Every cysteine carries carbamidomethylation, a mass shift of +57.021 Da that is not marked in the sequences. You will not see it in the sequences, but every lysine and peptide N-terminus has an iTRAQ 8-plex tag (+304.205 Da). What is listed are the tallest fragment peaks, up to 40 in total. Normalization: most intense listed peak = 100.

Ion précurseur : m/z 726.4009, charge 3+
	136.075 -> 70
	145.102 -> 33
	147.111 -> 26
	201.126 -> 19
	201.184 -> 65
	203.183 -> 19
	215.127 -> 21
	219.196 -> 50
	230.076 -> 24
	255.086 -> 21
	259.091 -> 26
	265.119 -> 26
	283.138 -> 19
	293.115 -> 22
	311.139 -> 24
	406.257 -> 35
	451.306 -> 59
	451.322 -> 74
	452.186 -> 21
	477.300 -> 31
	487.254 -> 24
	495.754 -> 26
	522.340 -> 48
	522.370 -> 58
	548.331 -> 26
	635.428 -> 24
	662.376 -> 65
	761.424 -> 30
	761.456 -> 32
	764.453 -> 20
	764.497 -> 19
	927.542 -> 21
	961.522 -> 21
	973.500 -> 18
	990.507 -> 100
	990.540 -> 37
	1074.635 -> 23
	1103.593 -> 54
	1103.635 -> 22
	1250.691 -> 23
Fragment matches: y1 +K (451.322); y3 +IA (635.428); y4 +E (764.497); y5 +Y (927.542); b1 +T (406.257); b2 +A (477.300); b3 +A (548.331); b4 +N (662.376); b5 +V (761.456); b7 +ND (990.507); b8 +I (1103.593); b9 +F (1250.691); b7-NH3 (973.500); int ND (230.076); int FY (311.139); Imm-Y (136.075)
Candidate: TAANVNDIFYEIAK
Reliability: very strong, 99%
Close rivals: -
Formula: C85[13C]14H157N23[15N]2O29
Error: -8.3 ppm
Explained intensity: 46%
Backbone bonds with an ion: 11 of 13
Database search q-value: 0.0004
Measured neutral mass: 2176.181 Da
Order taken from the database: N6-D7, I12-A13

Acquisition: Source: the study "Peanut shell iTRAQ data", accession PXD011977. Biological source: Arachis hypogaea. Conditions of this sample: run type: fraction series; material: shell; extract: high-pH reversed-phase peptide fraction; itraq channels: mixed treatment conditions. Digest: trypsin. Data were collected on TripleTOF 5600.